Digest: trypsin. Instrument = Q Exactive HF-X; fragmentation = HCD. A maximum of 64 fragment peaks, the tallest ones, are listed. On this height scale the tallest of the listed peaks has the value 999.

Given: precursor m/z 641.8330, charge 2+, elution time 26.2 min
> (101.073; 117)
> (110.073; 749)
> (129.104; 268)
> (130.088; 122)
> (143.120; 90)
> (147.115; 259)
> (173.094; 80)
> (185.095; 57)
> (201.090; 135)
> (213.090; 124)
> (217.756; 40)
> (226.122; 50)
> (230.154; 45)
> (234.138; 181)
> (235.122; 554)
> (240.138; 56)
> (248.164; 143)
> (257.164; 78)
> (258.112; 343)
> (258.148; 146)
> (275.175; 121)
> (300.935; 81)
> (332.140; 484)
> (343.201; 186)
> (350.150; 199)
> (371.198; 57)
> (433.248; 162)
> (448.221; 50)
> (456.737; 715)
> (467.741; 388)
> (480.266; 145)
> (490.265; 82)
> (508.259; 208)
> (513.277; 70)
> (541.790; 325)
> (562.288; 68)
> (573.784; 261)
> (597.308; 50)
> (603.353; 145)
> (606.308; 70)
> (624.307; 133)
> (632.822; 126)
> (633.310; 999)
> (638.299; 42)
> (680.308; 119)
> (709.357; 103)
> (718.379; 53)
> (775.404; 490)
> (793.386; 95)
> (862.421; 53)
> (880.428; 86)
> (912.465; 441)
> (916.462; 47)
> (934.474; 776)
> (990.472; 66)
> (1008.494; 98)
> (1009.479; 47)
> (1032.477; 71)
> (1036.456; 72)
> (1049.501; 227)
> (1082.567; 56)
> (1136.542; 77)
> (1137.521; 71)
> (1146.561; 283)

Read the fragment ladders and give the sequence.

Precursor m/z = 641.8330, charge = 2+, neutral mass = 1281.651 Da.

y ions: C-terminus first, starting mass water plus a proton (19.018):
y1 147.115: +128.097 = K
y2 275.175: +128.060 = Q
y4 490.265: +215.090 = a gap, perhaps N + T, or Q + S
y5 603.353: +113.088 = L/I
y6 718.379: +115.026 = D
y7 775.404: +57.025 = G
y8 912.465: +137.061 = H
y10 1082.567: +170.102 = a gap, perhaps A + V, or G + L/I
MH+ minus the last y ion: 200.09 = a gap, perhaps A + E

The b series is read from the N-terminus and starts from a proton (1.007):
b2 201.090: +200.083 = a gap, perhaps A + E
b3 258.112: +57.022 = G
b4 371.198: +113.086 = L/I
b5 508.259: +137.061 = H
b7 680.308: +172.049 = a gap, perhaps D + G
b8 793.386: +113.078 = L/I
b9 880.428: +87.042 = S
b10 1008.494: +128.066 = Q
b11 1136.542: +128.048 = Q
Taking water and the last b ion from MH+ leaves 128.11 = K

These singly charged ions give only part of the sequence: <gap 200.083>GLHGDLSQQK. Mass does not tell L from I, so L stands for either.

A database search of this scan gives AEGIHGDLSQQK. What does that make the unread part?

200.083: AE, 200.080 by calculation
The peptide's calculated mass is 1281.631 Da.

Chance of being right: 0.99
Labelled peaks: 101.073: immonium Q, 110.073: immonium H, 129.104: y1-H2O, 130.088: y1-NH3, 147.115: y1, 173.094: a2, 201.090: b2, 257.164: y2-H2O, 258.112: b3, 258.148: y2-NH3, 275.175: y2, 343.201: a4, 371.198: b4, 448.221: y8-NH3++, 456.737: y8++, 480.266: a5, 490.265: y4, 508.259: b5, 513.277: y9++, 541.790: y10++, 597.308: y11-H2O++, 603.353: y5, 606.308: y11++, 632.822: p-H2O++, 680.308: b7, 718.379: y6, 775.404: y7, 793.386: b8, 862.421: b9-H2O, 880.428: b9, 912.465: y8, 990.472: b10-H2O, 1008.494: b10, 1082.567: y10, 1136.542: b11
Probable second peptide in the scan: HPDPQFEGQTK (2+), giving 235.122: b2, 248.164: y2, 350.150: b3, 433.248: y4, 562.288: y5, 709.357: y6, 934.474: y8, 1036.456: b9, 1049.501: y9, 1146.561: y10